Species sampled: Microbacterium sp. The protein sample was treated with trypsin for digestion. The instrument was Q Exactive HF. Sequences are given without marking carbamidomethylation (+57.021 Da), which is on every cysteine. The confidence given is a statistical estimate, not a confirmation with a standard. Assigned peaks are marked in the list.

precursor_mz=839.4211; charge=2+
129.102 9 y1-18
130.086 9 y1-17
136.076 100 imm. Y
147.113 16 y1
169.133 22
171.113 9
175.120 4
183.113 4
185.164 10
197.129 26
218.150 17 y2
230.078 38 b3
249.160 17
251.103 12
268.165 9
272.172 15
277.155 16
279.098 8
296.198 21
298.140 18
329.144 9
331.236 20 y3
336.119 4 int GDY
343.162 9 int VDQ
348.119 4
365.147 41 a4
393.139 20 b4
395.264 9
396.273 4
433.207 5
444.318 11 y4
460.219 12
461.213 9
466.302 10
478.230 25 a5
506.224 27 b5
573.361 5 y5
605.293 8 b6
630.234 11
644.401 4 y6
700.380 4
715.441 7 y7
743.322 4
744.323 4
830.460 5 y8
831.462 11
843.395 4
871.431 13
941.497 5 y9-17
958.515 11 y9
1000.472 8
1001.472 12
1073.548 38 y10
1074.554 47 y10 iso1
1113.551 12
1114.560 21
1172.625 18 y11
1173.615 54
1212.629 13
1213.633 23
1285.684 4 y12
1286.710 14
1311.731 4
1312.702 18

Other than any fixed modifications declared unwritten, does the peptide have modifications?
No reportable modification.

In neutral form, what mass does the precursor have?
1676.828 Da, where the mass equals 2 times (m/z − 1.00728).

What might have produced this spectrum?
GGDYLVDQDAAEILAK
ID confidence: firm

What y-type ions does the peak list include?
y1, y2, y3, y4, y5, y6, y7, y8, y9, y10, y11 and y12.

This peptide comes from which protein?
Succinate dehydrogenase flavoprotein subunit (NS220_07595, A0A147EXT3, Microbacterium testaceum), residues 86 to 101 (shared; other genes: 4).